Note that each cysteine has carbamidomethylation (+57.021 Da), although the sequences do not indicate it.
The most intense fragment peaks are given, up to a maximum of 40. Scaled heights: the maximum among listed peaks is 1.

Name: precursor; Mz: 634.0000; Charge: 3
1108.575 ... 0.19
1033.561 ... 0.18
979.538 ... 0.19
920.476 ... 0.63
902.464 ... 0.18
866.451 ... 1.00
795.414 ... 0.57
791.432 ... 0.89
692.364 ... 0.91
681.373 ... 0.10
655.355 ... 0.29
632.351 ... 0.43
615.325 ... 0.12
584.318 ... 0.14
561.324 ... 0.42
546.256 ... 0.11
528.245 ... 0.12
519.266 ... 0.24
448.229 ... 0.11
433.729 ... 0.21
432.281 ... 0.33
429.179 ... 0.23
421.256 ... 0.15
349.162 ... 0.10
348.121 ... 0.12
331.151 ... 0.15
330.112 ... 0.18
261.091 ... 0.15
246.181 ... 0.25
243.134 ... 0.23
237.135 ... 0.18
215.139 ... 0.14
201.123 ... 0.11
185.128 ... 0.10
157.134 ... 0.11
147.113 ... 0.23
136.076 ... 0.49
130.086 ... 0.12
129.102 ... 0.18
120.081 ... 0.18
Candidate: NPHVALYALEVMESVVK isolated at M+1
P(correct): 90%
Modifications: none; Elemental formula: C86H139N21O25S; Monoisotopic mass: 1897.9972 Da; Bonds covered: 13 of 16; Measured neutral mass: 1898.978 Da (M+1 peak); Residues whose order the peaks leave open: N1-H3, S14-V15
Assigned peaks:
b8 866.451
y6 692.364
y7 791.432
y8 920.476
b7 795.414
Y immonium 136.076
b6 632.351
y5 561.324
y4 432.281
y2 246.181
b5 519.266
y1 147.113
LE internal 243.134
b8(2+) 433.729
b10 1108.575
b9 979.538
y1-H2O 129.102
MES-H2O internal 330.112
y8-H2O 902.464
HV internal 237.135
y9 1033.561
b3-H2O 331.151
HVAL internal 421.256
ME internal 261.091
LE-CO internal 215.139
y1-NH3 130.086
b6-NH3 615.325
MES internal 348.121
AL-CO internal 157.134
b4 448.229
PHVALY internal 681.373
AL internal 185.128
b3 349.162

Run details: Derived from Homo sapiens. Digested with trypsin. Fragment ions were generated by HCD.